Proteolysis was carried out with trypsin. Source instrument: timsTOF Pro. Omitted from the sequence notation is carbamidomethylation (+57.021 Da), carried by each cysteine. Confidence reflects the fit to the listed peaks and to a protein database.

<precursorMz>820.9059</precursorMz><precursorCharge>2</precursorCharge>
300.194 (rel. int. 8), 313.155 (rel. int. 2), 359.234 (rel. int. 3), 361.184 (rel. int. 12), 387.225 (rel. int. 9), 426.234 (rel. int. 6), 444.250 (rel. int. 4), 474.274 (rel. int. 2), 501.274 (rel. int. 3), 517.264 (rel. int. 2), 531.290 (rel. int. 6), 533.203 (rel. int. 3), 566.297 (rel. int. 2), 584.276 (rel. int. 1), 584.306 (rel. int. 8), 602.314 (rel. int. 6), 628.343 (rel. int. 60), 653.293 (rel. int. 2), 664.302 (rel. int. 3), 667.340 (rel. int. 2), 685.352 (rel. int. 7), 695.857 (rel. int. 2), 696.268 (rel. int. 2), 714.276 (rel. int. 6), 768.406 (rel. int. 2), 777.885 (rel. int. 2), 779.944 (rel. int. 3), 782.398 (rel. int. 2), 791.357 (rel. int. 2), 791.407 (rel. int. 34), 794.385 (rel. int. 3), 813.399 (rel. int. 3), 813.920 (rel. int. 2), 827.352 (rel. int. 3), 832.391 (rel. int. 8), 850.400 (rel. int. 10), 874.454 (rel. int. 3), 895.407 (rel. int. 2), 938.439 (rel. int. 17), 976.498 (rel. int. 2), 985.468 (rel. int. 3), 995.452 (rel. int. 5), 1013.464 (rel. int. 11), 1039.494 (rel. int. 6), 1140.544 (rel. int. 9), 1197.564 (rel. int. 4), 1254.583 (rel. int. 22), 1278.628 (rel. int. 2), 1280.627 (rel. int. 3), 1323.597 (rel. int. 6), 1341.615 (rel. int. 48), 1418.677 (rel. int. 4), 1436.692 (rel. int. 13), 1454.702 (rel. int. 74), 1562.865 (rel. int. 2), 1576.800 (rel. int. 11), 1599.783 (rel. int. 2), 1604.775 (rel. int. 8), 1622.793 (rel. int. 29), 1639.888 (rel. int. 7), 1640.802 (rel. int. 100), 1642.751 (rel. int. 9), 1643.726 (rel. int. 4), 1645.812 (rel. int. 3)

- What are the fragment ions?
  y3 (361.184); y4 (474.274); y5 (531.290); y6 (628.343); y7 (791.407); y8 (938.439); y9 (1039.494); y10 (1140.544); y11 (1197.564); y12 (1254.583); y13 (1341.615); y14 (1454.702); b3 (300.194); b4 (387.225); b5 (444.250); b6 (501.274); b7 (602.314); b9 (850.400); b10 (1013.464); b13 (1280.627); y13-H2O (1323.597); y14-H2O (1436.692); b5-H2O (426.234); b7-H2O (584.306); b8-H2O (685.352); b9-H2O (832.391); b10-H2O (995.452); a10 (985.468); prec (1640.802)

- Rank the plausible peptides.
  SVLSGGTTM[Oxidation]YPGIADR
Conf.: secure

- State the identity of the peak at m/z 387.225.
  m/z 387.225 is identified as b4, representing the first 4 residues (SVLS), charge 1+.